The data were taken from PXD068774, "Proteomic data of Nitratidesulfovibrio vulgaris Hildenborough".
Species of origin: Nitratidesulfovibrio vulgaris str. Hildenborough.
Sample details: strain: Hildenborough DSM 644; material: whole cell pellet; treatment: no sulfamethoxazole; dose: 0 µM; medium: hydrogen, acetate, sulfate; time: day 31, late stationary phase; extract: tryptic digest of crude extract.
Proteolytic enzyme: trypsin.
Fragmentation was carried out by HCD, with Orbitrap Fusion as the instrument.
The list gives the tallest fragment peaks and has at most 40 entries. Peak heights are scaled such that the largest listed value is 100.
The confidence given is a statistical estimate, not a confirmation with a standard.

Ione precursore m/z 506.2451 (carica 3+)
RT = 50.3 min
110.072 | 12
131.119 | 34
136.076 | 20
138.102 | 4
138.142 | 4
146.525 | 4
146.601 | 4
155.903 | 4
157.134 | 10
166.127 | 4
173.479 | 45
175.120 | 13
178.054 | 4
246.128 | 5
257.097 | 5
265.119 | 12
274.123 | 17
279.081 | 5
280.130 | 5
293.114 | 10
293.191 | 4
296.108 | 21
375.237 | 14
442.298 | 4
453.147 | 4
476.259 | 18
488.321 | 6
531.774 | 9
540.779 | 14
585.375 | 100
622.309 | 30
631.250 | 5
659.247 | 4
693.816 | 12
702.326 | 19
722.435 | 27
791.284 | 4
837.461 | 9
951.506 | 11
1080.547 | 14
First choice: LC[Carbamidomethyl]YENDHPITVR
Match confidence: high
Chemical formula: C65H101N19O21S | Mass error: -0.4 ppm | Explained intensity: 69% | Bond coverage: 10 of 11 | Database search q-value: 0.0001 | Source protein: Glycolate oxidase, subunit GlcD (glcD, Q726S9) | Taxon: Nitratidesulfovibrio vulgaris | Neutral mass: 1515.713 Da
Assignments:
110.072 imm(H)
136.076 imm(Y)
175.120 y1+
246.128 a2+
265.119 internal-YE-CO
274.123 b2+
293.114 internal-YE
293.191 y5++
375.237 y3+
453.147 internal-C[Carbamidomethyl]YE
476.259 y8++
488.321 y4+
531.774 y9-H2O++
540.779 y9++
585.375 y5+
622.309 y10++
693.816 y11-NH3++
702.326 y11++
722.435 y6+
837.461 y7+
951.506 y8+
1080.547 y9+